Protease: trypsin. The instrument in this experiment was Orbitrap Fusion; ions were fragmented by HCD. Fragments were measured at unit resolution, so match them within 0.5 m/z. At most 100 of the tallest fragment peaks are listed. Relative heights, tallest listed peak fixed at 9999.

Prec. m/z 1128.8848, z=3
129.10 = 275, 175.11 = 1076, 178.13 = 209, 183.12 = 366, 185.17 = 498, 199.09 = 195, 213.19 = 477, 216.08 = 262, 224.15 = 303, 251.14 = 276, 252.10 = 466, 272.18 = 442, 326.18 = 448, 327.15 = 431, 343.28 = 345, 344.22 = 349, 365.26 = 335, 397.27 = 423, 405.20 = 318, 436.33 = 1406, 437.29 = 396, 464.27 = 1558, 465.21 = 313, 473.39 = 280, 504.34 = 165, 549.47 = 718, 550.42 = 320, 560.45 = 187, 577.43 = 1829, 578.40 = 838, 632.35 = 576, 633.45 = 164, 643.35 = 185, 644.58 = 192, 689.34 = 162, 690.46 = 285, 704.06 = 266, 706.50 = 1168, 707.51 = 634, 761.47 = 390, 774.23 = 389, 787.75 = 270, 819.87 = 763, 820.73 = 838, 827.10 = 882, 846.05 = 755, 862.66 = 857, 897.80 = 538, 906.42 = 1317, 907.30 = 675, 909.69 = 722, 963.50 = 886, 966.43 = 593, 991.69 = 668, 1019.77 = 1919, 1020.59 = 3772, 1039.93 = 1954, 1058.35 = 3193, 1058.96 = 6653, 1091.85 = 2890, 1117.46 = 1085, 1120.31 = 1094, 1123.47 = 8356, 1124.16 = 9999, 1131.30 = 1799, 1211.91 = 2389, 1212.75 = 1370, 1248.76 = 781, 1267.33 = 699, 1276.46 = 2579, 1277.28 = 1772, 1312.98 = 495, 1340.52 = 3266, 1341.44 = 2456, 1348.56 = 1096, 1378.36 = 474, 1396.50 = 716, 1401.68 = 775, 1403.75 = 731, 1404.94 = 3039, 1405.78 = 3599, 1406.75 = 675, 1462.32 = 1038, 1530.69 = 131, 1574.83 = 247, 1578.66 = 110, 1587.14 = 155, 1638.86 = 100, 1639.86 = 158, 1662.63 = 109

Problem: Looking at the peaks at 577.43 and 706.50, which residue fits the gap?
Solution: Observed difference: 129.07. Matching residue: glutamate (E). Residue mass: 129.04.

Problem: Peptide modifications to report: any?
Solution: None.

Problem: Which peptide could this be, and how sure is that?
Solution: IVNHLEKESQEFLRSPEAEEEEEQVMVR (almost certain, 99%)

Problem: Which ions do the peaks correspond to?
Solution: y1+ (175.11) | a2+ (185.17) | b2+ (213.19) | y3+ (405.20) | a4+ (436.33) | b4+ (464.27) | b4+ 13C (465.21) | y4+ (504.34) | b5+ (577.43) | b5+ 13C (578.40) | y5+ (632.35) | y5+ 13C (633.45) | b6+ (706.50) | b6+ 13C (707.51) | y6+ (761.47) | b14++ (862.66) | b15++ (906.42) | y15++ (909.69) | b8+ (963.50) | y25+++ (1020.59) | y17++ (1039.93) | y26+++ (1058.35) | y20++ (1211.91) | y21++ (1276.46) | b22++ (1312.98) | y22++ (1340.52) | y11+ (1348.56) | y23++ (1404.94) | y13+ (1574.83)

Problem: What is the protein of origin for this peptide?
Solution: Nestin (Nes, Q6P5H2), residues 949 to 976.